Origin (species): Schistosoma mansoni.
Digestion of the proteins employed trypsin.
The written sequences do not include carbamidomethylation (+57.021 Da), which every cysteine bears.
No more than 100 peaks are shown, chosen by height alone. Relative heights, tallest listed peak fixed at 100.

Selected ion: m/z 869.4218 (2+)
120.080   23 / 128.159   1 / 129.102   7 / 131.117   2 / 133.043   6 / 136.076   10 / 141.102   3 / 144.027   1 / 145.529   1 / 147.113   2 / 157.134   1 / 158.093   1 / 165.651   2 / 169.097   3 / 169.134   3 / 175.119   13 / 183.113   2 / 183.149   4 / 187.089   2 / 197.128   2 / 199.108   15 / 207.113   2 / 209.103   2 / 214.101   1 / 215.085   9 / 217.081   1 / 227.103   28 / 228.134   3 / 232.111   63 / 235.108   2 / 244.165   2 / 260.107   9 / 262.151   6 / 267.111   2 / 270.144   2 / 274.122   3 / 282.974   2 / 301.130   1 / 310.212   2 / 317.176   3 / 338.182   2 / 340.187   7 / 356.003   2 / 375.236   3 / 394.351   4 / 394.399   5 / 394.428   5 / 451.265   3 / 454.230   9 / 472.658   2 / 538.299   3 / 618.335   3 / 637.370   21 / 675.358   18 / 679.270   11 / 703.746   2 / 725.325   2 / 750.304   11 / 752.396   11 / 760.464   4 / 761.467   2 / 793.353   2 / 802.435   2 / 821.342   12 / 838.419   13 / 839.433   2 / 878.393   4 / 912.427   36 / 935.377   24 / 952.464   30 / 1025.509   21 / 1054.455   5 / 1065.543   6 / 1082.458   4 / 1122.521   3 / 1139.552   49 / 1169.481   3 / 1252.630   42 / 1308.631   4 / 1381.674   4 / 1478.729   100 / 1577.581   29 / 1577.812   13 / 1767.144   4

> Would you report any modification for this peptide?
No, none to report.

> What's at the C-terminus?
Arginine, R.

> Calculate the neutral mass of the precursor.
Subtract 1.00728 from the m/z and multiply the result by 2: 1736.829 Da.

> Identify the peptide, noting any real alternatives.
CVPEINLCDVSLYR (confidence 99%)

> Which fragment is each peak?
175.119 (y1) | 338.182 (y2) | 451.265 (y3) | 538.299 (y4) | 637.370 (y5) | 752.396 (y6) | 912.427 (y7) | 1025.509 (y8) | 1139.552 (y9) | 1252.630 (y10) | 1381.674 (y11) | 1478.729 (y12) | 1577.812 (y13) | 260.107 (b2) | 158.093 (y1-NH3) | 1122.521 (y9-NH3) | 133.043 (a1) | 232.111 (a2) | 169.134 (int(VP-CO)) | 197.128 (int(VP)) | 199.108 (int(PE-CO)) | 227.103 (int(PE)) | 228.134 (int(IN)) | 274.122 (int(LC)) | 340.187 (int(PEI)) | 454.230 (int(PEIN)) | 136.076 (immonium Y)

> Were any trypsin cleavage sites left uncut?
Missed cleavages: none.